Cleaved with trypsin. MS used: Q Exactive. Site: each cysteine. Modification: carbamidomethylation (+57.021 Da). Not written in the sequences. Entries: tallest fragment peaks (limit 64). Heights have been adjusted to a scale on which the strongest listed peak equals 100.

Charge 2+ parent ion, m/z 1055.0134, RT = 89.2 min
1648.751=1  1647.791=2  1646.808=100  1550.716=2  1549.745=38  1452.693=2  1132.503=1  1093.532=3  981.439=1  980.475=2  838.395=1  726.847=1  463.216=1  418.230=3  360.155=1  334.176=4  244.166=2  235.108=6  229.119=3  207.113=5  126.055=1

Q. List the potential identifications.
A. SFVEPPPFDLAASFADSSPK
Confidence: very high

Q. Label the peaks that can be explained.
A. 207.113 a(2), 229.119 internal VE, 235.108 b(2), 244.166 y(2), 334.176 b(3), 360.155 internal PFD, 418.230 y(4), 463.216 b(4), 726.847 y(14)²⁺, 838.395 y(8), 980.475 y(10), 1093.532 y(11), 1452.693 y(14), 1549.745 y(15), 1646.808 y(16)

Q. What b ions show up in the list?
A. b2, b3 and b4.

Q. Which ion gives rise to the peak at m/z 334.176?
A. The signal at m/z 334.176 is annotated b(3): the first 3 residues (SFV), charge 1+.